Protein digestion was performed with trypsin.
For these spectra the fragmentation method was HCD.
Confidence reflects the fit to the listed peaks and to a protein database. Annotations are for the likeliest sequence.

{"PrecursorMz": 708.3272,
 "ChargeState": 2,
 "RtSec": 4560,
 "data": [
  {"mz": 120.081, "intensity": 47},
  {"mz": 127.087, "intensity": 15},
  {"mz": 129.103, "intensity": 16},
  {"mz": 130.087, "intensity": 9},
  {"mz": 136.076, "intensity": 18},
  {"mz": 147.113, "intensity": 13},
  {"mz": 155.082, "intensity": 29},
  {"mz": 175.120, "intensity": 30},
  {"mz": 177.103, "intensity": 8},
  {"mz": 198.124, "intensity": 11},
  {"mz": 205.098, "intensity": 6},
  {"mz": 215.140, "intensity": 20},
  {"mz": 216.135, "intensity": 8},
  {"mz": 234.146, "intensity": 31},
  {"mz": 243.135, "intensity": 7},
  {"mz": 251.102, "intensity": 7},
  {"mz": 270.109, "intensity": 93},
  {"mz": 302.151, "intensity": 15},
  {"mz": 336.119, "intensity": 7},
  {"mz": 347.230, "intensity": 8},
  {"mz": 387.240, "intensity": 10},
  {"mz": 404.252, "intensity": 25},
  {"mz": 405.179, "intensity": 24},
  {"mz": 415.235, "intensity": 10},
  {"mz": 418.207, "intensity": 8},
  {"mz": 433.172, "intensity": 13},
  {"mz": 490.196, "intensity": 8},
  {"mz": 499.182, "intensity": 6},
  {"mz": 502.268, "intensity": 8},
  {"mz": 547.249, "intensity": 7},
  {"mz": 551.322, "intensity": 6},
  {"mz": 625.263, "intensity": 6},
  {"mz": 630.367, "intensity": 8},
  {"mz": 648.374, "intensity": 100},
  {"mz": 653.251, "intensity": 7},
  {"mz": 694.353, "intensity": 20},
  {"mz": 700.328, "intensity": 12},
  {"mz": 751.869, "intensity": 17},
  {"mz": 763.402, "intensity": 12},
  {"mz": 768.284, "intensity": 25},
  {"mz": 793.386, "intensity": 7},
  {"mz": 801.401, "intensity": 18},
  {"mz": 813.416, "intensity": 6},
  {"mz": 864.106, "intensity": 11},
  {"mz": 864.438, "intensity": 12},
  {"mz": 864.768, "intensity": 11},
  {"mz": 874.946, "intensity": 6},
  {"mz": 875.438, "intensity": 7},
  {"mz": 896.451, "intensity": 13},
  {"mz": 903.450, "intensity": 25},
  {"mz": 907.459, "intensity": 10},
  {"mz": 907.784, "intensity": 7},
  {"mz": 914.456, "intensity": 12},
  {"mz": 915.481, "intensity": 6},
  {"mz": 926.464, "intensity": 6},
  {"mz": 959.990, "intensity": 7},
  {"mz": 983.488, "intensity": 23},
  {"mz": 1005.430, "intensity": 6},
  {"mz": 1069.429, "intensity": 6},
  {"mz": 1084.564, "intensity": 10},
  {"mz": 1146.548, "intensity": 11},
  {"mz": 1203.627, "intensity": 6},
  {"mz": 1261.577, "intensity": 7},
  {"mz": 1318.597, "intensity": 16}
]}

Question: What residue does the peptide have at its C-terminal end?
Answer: Lysine, written K.

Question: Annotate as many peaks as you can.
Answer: 147.113 y1 +K | 234.146 y2 +S | 347.230 y3 +L | 404.252 y4 +G | 551.322 y5 +F | 648.374 y6 +P | 763.402 y7 +D | 926.464 y8 +Y | 983.488 y9 +G | 1146.548 y10 +Y | 1261.577 y11 +D | 1318.597 y12 +G | 155.082 b2 +PG | 270.109 b3 +D | 433.172 b4 +Y | 490.196 b5 +G | 768.284 b7 +YD | 1069.429 b10 +PFG | 129.103 y1-H2O | 130.087 y1-NH3 | 216.135 y2-H2O | 630.367 y6-H2O | 127.087 a2 | 405.179 a4 | 177.103 FG-CO internal | 205.098 FG internal | 302.151 PFG internal | 336.119 GDY internal | 415.235 PFGL internal | 499.182 DYGY internal | 502.268 PFGLS internal | 120.081 immonium F | 136.076 immonium Y

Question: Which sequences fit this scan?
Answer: PGDYGYDPFGLSK
Assignment confidence: high

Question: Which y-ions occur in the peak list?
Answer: y1, y2, y3, y4, y5, y6, y7, y8, y9, y10, y11 and y12.